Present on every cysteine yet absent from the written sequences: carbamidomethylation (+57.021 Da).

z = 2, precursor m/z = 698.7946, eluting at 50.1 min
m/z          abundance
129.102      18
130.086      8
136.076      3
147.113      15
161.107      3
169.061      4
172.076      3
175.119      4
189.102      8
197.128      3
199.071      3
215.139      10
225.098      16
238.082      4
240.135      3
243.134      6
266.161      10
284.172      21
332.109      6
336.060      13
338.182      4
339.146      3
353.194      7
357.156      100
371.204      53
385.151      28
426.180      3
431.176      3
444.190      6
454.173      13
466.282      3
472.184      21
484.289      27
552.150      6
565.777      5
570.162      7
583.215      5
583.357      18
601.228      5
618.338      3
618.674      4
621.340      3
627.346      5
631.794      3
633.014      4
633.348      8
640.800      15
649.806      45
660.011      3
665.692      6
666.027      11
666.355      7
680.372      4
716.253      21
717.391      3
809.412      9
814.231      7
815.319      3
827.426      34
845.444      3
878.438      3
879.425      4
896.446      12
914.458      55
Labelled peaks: y1 = 147.113; y2 = 284.172; y3 = 371.204; y4 = 484.289; y5 = 583.357; y7 = 827.426; y8 = 914.458; b2 = 169.061; b3 = 336.060; b5 = 570.162; b7 = 814.231; y1-18 = 129.102; y1-17 = 130.086; y2-18 = 266.161; y3-18 = 353.194; y4-18 = 466.282; y6-18 = 680.372; y7-18 = 809.412; y8-18 = 896.446; y10-98(2+) = 565.777; b3-98 = 238.082; b4-98 = 385.151; b5-98 = 472.184; b5-18 = 552.150; b6-98 = 601.228; b7-98 = 716.253; b8-98 = 815.319; prec-98(2+) = 649.806; int. SH = 225.098; int. SED = 332.109; int. ISH = 338.182; int. SEDV = 431.176
Candidate: [Gln->pyro-Glu]-QGS[Phospho]FSEDVISHK (0.99)
Modifications: cyclisation to pyroglutamate on the N-terminus and phosphorylation on S3 | Calculated mass: 1395.5708 Da | Precursor error: +2.8 ppm | Cleavages seen: 9 of 11 | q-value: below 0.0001 | Protein match: Microtubule-actin cross-linking factor 1, isoforms 1/2/3/4 (Macf1, Q9QXZ0) | Location: 3887-3898 | Stretches of unproven order: Q1-G2, E6-D7

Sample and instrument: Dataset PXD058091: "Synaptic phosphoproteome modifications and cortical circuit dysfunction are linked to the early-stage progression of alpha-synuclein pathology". Organism of origin: Mus musculus. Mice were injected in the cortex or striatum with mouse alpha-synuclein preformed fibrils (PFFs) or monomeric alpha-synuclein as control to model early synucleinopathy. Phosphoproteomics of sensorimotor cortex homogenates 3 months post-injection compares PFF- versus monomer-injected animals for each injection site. The sample: strain: C57; material: sensorimotor cortex homogenate; treatment: monomeric alpha-synuclein (control); time: 3 months post-injection; extract: phosphopeptide enrichment (PolyMAC). Protein cleavage by trypsin. The instrument in this experiment was Orbitrap Fusion Lumos; ions were fragmented by HCD.